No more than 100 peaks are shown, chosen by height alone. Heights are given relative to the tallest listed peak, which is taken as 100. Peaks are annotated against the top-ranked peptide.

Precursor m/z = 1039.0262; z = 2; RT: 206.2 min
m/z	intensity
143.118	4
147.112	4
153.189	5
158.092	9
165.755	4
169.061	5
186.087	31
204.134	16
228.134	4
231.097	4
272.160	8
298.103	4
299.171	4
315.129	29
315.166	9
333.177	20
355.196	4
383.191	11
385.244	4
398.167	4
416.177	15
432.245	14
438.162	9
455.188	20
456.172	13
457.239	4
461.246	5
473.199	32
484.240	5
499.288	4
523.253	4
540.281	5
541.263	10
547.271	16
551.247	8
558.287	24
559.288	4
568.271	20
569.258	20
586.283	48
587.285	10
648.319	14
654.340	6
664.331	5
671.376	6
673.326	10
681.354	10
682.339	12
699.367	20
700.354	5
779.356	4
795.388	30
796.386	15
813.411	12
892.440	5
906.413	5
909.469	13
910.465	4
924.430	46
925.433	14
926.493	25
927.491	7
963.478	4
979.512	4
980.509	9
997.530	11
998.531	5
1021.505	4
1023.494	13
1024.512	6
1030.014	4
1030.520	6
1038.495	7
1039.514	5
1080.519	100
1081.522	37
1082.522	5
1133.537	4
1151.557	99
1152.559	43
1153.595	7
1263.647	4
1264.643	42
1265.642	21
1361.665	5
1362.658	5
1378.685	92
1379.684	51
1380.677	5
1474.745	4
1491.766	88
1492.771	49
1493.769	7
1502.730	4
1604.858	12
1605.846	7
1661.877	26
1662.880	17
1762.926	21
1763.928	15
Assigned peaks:
147.112 y1 +K
204.134 y2 +G
333.177 y3 +E
432.245 y4 +V
547.271 y5 +D
648.319 y6 +T
795.388 y7 +F
924.430 y8 +E
1023.494 y9 +V
1080.519 y10 +G
1151.557 y11 +A
1264.643 y12 +L
1378.685 y13 +N
1491.766 y14 +I
1604.858 y15 +I
1661.877 y16 +G
1762.926 y17 +T
186.087 b2 +NA
315.129 b3 +E
416.177 b4 +T
473.199 b5 +G
586.283 b6 +I
699.367 b7 +I
813.411 b8 +N
926.493 b9 +L
997.530 b10 +A
315.166 y3-H2O
906.413 y8-H2O
1133.537 y11-H2O
1361.665 y13-NH3
1474.745 y14-NH3
169.061 b2-NH3
298.103 b3-NH3
398.167 b4-H2O
455.188 b5-H2O
456.172 b5-NH3
568.271 b6-H2O
569.258 b6-NH3
681.354 b7-H2O
682.339 b7-NH3
909.469 b9-NH3
979.512 b10-H2O
980.509 b10-NH3
158.092 a2
558.287 a6
671.376 a7
1030.014 precursor-H2O^2+
228.134 int IN
231.097 int ET
272.160 int TGI
299.171 int NLA
385.244 int TGII
559.288 a6 isotope
587.285 b6 isotope
796.386 y7 isotope
910.465 b9-NH3 isotope
925.433 y8 isotope
927.491 b9 isotope
998.531 b10 isotope
1030.520 precursor-H2O^2+ isotope
1081.522 y10 isotope
1082.522 y10 2nd isotope
1152.559 y11 isotope
1265.642 y12 isotope
1362.658 y13-NH3 isotope
1379.684 y13 isotope
1380.677 y13 2nd isotope
1492.771 y14 isotope
1493.769 y14 2nd isotope
1662.880 y16 isotope
1763.928 y17 isotope
Matches:
#1 NAETGIINLAGVEFTDVEGK (0.99)
Molecular formula: C90H145N23O33 | Precursor error: +0.2 ppm | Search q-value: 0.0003 | Measured neutral mass: 2076.038 Da | Stretches of unproven order: N1-A2

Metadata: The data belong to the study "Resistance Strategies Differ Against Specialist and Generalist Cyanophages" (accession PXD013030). Proteolysis: trypsin. Mass spectrometer: Q Exactive. Fragmentation method: HCD.